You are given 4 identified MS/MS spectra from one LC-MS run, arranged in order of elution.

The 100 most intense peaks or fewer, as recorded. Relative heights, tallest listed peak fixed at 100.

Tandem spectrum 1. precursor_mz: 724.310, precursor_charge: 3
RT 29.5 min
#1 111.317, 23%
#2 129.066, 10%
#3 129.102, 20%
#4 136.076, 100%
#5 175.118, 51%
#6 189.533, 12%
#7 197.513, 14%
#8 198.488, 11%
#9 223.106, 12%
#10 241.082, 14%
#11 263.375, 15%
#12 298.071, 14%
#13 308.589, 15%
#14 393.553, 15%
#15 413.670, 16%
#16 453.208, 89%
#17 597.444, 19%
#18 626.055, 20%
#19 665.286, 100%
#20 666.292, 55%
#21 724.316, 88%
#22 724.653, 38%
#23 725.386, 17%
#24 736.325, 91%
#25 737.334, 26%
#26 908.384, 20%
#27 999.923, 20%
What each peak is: 175.118: y_1+; 453.208: y_3+; 665.286: y_5+; 736.325: y_6+; 666.292: y_16+++; 724.316: p+++; 136.076: imm(Y); 724.653: p+++ 13C; 737.334: y_6+ 13C
Top hit: SSYEEKKYTM[Oxidation]GDAPDYDR
How sure: 0.90
Monoisotopic mass: 2169.9161 Da | Intensity explained: 69%

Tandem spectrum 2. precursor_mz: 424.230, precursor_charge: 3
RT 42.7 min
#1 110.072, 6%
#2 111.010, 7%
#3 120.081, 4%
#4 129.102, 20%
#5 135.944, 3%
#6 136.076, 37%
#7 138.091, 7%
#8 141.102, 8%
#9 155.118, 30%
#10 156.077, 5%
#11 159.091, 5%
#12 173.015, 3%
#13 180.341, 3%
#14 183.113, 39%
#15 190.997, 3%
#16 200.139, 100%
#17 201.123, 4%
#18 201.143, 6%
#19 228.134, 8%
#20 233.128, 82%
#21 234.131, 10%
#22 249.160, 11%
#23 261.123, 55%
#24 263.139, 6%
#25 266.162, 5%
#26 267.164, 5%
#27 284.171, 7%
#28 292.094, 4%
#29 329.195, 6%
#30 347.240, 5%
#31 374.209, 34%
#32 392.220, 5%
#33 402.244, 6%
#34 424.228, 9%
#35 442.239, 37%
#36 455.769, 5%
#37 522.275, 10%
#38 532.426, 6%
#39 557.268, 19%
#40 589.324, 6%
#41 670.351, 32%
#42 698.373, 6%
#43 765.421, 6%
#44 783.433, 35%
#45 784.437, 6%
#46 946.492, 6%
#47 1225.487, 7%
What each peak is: 284.171: y_2+; 442.239: y_4+; 557.268: y_5+; 670.351: y_6+; 783.433: y_7+; 392.220: y_7++; 946.492: y_8+; 522.275: y_9++; 228.134: b_2+; 129.102: y_1-H2O+; 266.162: y_2-H2O+; 765.421: y_7-H2O+; 200.139: a_2+; 424.228: p+++; 233.128: int PY-CO; 261.123: int PY; 374.209: int LPY; 110.072: imm(H); 136.076: imm(Y); 201.143: a_2+ 13C; 234.131: int PY-CO 13C; 784.437: y_7+ 13C
Top hit: NLPYLIDGTHK
How sure: 0.99
Monoisotopic mass: 1269.6717 Da | Intensity explained: 73%

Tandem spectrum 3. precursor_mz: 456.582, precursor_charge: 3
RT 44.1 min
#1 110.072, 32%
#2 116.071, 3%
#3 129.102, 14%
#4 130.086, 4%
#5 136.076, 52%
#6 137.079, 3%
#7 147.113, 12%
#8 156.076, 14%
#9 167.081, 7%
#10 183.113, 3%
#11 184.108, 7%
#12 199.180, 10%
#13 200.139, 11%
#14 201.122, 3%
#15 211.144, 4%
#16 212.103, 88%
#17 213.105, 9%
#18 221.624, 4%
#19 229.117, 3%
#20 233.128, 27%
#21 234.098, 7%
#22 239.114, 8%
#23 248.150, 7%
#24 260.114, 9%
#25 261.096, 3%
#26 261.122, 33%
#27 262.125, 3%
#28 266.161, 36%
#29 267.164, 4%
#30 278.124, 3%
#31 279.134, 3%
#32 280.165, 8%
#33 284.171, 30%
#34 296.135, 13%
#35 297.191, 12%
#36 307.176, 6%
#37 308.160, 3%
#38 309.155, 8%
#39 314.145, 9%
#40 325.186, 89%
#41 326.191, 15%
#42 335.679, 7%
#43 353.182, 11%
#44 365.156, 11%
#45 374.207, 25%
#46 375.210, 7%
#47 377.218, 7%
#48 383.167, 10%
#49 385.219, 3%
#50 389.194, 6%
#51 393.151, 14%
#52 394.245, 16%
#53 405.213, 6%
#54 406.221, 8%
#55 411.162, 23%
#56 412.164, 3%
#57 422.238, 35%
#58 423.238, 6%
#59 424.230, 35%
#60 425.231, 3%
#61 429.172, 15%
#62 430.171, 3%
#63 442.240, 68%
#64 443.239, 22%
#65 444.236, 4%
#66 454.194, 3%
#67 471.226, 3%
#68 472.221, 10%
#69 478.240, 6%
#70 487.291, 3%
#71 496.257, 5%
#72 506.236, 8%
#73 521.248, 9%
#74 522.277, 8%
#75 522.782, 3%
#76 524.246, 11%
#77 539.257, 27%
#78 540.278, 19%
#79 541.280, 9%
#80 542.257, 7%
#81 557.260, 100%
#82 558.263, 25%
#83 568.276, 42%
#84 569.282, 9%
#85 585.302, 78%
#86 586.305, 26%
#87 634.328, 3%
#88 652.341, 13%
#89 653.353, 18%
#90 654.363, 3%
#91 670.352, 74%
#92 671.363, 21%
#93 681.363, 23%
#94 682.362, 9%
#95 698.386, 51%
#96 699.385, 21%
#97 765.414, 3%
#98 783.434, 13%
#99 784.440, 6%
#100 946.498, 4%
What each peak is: 147.113: y_1+; 284.171: y_2+; 385.219: y_3+; 442.240: y_4+; 221.624: y_4++; 279.134: y_5++; 670.352: y_6+; 335.679: y_6++; 783.434: y_7+; 946.498: y_8+; 522.277: y_9++; 212.103: b_2+; 325.186: b_3+; 422.238: b_4+; 585.302: b_5+; 698.386: b_6+; 129.102: y_1-H2O+; 130.086: y_1-NH3+; 266.161: y_2-H2O+; 424.230: y_4-H2O+; 539.257: y_5-H2O+; 652.341: y_6-H2O+; 307.176: b_3-H2O+; 308.160: b_3-NH3+; 405.213: b_4-NH3+; 568.276: b_5-NH3+; 681.363: b_6-NH3+; 184.108: a_2+; 297.191: a_3+; 394.245: a_4+; 201.122: int ID-CO; 211.144: int LP; 229.117: int ID; 233.128: int PY-CO; 239.114: int TH; 261.122: int PY; 278.124: int GTH-H2O; 296.135: int GTH; 374.207: int LPY; 411.162: int DGTH; 487.291: int LPYL; 110.072: imm(H); 136.076: imm(Y); 137.079: imm(Y) 13C; 213.105: b_2+ 13C; 262.125: int PY 13C; 267.164: y_2-H2O+ 13C; 326.191: b_3+ 13C; 375.210: int LPY 13C; 412.164: int DGTH 13C; 423.238: b_4+ 13C; 425.231: y_4-H2O+ 13C; 522.782: y_9++ 13C; 569.282: b_5-NH3+ 13C; 586.305: b_5+ 13C; 682.362: b_6-NH3+ 13C; 699.385: b_6+ 13C; 784.440: y_7+ 13C
Top hit: PNLPYLIDGTHK
How sure: 0.99
Monoisotopic mass: 1366.7245 Da | Intensity explained: 71%

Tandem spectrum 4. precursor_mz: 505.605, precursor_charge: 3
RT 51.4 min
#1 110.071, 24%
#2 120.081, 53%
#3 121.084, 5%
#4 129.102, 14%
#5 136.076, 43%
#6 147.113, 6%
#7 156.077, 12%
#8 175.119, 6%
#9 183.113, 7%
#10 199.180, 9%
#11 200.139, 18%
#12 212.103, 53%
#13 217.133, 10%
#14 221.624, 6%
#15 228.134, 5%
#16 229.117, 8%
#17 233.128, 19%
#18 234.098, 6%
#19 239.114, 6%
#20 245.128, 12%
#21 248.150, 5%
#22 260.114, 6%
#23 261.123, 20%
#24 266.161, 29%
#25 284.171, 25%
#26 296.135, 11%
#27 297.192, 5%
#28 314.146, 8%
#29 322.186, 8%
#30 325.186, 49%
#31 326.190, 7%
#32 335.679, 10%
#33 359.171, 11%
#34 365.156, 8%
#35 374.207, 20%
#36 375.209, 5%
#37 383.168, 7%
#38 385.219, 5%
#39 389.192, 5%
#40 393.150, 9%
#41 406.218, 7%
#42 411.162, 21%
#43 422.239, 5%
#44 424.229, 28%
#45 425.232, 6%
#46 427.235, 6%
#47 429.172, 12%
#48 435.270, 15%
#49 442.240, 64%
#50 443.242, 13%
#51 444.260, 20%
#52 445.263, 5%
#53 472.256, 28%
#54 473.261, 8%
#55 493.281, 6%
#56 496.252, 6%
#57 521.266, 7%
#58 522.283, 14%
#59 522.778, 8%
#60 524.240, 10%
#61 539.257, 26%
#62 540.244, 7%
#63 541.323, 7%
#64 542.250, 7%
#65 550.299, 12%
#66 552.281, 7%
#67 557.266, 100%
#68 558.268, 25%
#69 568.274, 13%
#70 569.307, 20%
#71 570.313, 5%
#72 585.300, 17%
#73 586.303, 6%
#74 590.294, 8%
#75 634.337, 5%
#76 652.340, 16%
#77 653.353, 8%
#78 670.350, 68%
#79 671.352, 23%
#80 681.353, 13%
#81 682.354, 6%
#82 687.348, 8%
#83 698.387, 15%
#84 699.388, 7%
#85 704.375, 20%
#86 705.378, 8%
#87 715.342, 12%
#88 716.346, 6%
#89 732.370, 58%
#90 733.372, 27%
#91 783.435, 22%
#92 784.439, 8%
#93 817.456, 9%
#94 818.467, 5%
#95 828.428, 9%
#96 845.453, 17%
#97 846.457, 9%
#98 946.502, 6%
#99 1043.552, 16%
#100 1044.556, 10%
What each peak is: 147.113: y_1+; 284.171: y_2+; 385.219: y_3+; 442.240: y_4+; 221.624: y_4++; 557.266: y_5+; 670.350: y_6+; 335.679: y_6++; 783.435: y_7+; 946.502: y_8+; 1043.552: y_9+; 522.283: y_9++; 245.128: b_2+; 359.171: b_3+; 472.256: b_4+; 569.307: b_5+; 732.370: b_6+; 845.453: b_7+; 129.102: y_1-H2O+; 266.161: y_2-H2O+; 424.229: y_4-H2O+; 539.257: y_5-H2O+; 540.244: y_5-NH3+; 652.340: y_6-H2O+; 552.281: b_5-NH3+; 715.342: b_6-NH3+; 828.428: b_7-NH3+; 217.133: a_2+; 444.260: a_4+; 704.375: a_6+; 817.456: a_7+; 200.139: int NL-CO; 212.103: int PN; 228.134: int NL; 229.117: int ID; 233.128: int PY-CO; 239.114: int TH; 261.123: int PY; 296.135: int GTH; 325.186: int PNL; 374.207: int LPY; 411.162: int DGTH; 422.239: int PNLP; 585.300: int PNLPY; 698.387: int PNLPYL; 110.071: imm(H); 120.081: imm(F); 136.076: imm(Y); 121.084: imm(F) 13C; 326.190: int PNL 13C; 375.209: int LPY 13C; 425.232: y_4-H2O+ 13C; 443.242: y_4+ 13C; 445.263: a_4+ 13C; 473.261: b_4+ 13C; 558.268: y_5+ 13C; 570.313: b_5+ 13C; 586.303: int PNLPY 13C; 671.352: y_6+ 13C; 699.388: int PNLPYL 13C; 705.378: a_6+ 13C; 716.346: b_6-NH3+ 13C; 733.372: b_6+ 13C; 784.439: y_7+ 13C; 846.457: b_7+ 13C; 1044.556: y_9+ 13C
Top hit: FPNLPYLIDGTHK
How sure: 0.98
Monoisotopic mass: 1513.7929 Da | Intensity explained: 82%

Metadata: Sample from Homo sapiens. MS2 fragmentation method: HCD.